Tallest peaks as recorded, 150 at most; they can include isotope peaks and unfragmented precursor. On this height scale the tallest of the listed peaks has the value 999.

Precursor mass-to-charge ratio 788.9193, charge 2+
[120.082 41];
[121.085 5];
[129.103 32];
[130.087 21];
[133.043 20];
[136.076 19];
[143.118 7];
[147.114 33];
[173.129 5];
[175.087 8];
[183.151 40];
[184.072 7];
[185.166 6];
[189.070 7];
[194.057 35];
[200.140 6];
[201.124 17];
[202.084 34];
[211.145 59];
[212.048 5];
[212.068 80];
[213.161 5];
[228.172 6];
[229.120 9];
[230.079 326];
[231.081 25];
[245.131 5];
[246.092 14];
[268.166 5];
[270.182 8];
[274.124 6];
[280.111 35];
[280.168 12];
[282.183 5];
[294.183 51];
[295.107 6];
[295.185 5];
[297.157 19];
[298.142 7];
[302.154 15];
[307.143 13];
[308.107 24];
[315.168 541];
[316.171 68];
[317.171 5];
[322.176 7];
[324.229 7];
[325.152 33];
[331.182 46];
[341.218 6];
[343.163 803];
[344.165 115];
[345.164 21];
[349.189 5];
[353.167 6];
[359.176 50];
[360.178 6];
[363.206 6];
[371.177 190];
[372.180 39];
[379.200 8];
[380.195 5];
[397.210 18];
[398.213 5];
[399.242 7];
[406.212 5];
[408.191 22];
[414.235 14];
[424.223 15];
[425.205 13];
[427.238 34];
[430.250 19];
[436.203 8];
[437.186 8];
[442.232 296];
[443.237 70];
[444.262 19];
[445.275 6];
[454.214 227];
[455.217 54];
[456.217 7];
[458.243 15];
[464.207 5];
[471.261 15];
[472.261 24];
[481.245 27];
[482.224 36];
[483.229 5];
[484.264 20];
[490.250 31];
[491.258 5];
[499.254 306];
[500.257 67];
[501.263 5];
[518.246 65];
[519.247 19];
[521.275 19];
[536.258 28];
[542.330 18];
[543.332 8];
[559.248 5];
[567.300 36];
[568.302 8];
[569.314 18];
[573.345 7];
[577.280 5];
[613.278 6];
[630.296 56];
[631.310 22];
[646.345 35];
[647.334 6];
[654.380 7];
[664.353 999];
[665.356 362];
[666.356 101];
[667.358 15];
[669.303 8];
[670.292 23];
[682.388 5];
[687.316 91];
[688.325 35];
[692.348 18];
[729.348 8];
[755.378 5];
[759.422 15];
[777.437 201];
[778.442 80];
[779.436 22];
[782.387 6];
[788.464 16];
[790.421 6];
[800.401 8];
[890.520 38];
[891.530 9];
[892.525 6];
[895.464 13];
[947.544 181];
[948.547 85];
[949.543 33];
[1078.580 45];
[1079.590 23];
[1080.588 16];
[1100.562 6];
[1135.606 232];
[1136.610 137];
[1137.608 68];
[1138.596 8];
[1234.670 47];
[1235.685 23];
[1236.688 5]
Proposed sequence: [Formyl]-SNLVGMGIIPLC[Carbamidomethyl]FK
Chance of being right: 60%
Other contenders: S[Formyl]NLVGMGIIPLC[Carbamidomethyl]FK 30%
The site of the modification is ambiguous.
Ions assigned, assuming the first:
mz,ion
120.08,imm. F
121.09,imm. F isotope
129.10,y1-H2O
130.09,y1-NH3
133.04,imm. C(cam)
147.11,y1
183.15,internal-IP-CO
185.17,internal-LV-CO
189.07,internal-GM
202.08,a2
211.15,internal-IP
212.07,b2-H2O
213.16,internal-LV
230.08,b2
231.08,b2 isotope
246.09,internal-GMG
270.18,internal-LVG
274.12,internal-LC[Carbamidomethyl]
280.11,internal-C[Carbamidomethyl]F-CO
294.18,y2
295.19,y2 isotope
302.15,internal-MGI
308.11,internal-C[Carbamidomethyl]F
315.17,a3
316.17,a3 isotope
317.17,a3 2nd isotope
324.23,internal-IIP
325.15,b3-H2O
343.16,b3
344.17,b3 isotope
345.16,internal-VGMG
359.18,internal-GMGI
360.18,internal-GMGI isotope
371.18,internal-PLC[Carbamidomethyl]
372.18,internal-PLC[Carbamidomethyl] isotope
414.24,a4
424.22,b4-H2O
425.21,b4-NH3
436.20,y3-H2O
437.19,y3-NH3
442.23,b4
443.24,b4 isotope
454.21,y3
455.22,y3 isotope
456.22,y3 2nd isotope
471.26,a5
481.25,b5-H2O
482.22,b5-NH3
483.23,b5-NH3 isotope
484.26,internal-IPLC[Carbamidomethyl]
499.25,b5
500.26,b5 isotope
501.26,b5 2nd isotope
518.25,internal-PLC[Carbamidomethyl]F
519.25,internal-PLC[Carbamidomethyl]F isotope
567.30,y4
568.30,y4 isotope
630.30,b6
664.35,y5
665.36,y5 isotope
666.36,y5 2nd isotope
667.36,y5 3rd isotope
669.30,b7-H2O
670.29,b7-NH3
687.32,b7
688.33,b7 isotope
777.44,y6
778.44,y6 isotope
782.39,b8-H2O
800.40,b8
890.52,y7
891.53,y7 isotope
947.54,y8
948.55,y8 isotope
949.54,y8 2nd isotope
1078.58,y9
1079.59,y9 isotope
1080.59,y9 2nd isotope
1135.61,y10
1136.61,y10 isotope
1137.61,y10 2nd isotope
1234.67,y11

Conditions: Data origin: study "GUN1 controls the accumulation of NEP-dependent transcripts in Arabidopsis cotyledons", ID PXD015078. The specimen is from Arabidopsis thaliana. Soluble protein extracts from 6-day-old seedlings grown on plates with or without the plastid translation inhibitor lincomycin were analysed by DDA proteomics to find chloroplast transit peptide fragments. Wild type and gun1 mutants were compared; the runs here are wild type (Col-0) only. Conditions of this sample: strain: Col-0; genotype: wild type; material: seedlings (cotyledons); treatment: lincomycin; time: 6 days after sowing; extract: soluble protein fraction. Protein digestion was performed with trypsin. These spectra were measured on Q Exactive.